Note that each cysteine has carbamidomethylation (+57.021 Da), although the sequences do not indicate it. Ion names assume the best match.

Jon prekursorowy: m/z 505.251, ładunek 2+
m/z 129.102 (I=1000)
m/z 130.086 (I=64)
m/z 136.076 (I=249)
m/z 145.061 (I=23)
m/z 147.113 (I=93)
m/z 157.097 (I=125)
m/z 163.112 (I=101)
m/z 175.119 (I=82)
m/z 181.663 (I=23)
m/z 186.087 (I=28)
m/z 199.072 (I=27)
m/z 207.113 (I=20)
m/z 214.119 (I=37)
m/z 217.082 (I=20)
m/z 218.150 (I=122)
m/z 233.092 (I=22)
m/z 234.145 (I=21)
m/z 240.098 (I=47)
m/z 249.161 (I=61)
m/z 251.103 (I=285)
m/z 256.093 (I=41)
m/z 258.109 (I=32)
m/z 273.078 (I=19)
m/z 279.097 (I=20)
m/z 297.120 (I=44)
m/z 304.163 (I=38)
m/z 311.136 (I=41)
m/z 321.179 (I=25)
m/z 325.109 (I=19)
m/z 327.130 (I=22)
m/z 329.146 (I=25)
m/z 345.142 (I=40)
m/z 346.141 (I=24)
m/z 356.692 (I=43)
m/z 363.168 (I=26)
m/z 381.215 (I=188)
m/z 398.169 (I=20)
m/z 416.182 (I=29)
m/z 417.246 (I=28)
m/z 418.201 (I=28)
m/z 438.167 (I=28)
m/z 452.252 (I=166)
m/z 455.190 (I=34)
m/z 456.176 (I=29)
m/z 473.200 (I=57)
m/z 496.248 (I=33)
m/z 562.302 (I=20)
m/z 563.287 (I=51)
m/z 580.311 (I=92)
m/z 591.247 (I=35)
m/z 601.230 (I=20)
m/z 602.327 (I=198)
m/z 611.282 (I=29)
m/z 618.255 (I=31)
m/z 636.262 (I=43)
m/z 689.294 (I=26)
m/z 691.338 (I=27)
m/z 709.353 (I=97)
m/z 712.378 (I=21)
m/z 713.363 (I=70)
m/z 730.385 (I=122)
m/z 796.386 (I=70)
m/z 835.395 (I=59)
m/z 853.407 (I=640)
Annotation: 147.11 -> y_1 +K; 218.15 -> y_2 +A; 381.22 -> y_3 +Y; 452.25 -> y_4 +A; 580.31 -> y_5 +Q; 709.35 -> y_6 +E; 796.39 -> y_7 +S; 853.41 -> y_8 +G; 157.10 -> b_2 +GV; 214.12 -> b_3 +G; 130.09 -> y_1-17; 563.29 -> y_5-17; 691.34 -> y_6-18; 835.40 -> y_8-18; 418.20 -> y_8-18^2; 611.28 -> b_7-18; 129.10 -> a_2; 496.25 -> precursor-18^2; 145.06 -> internal-GS; 199.07 -> internal-SE-18; 217.08 -> internal-SE; 240.10 -> internal-EQ-18; 258.11 -> internal-EQ; 311.14 -> internal-EQA-18; 327.13 -> internal-SEQ-18; 329.15 -> internal-EQA; 345.14 -> internal-SEQ; 363.17 -> internal-QAY; 416.18 -> internal-SEQA; 136.08 -> immonium Y
Best hit: GVGSEQAYAK
Probability correct: 99%
Modifications: none
Calculated mass: 1008.4876 Da
Matched intensity: 67%
Cleavages seen: 8 of 9
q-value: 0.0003
Organism: Mycobacterium tuberculosis
Order not fixed by the main ion series: G1-V2

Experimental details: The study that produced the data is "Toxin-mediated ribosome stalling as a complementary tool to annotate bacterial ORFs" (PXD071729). Sample species: Mycobacterium tuberculosis H37Rv. Proteolytic enzyme: trypsin. Acquisition instrument: Orbitrap Eclipse.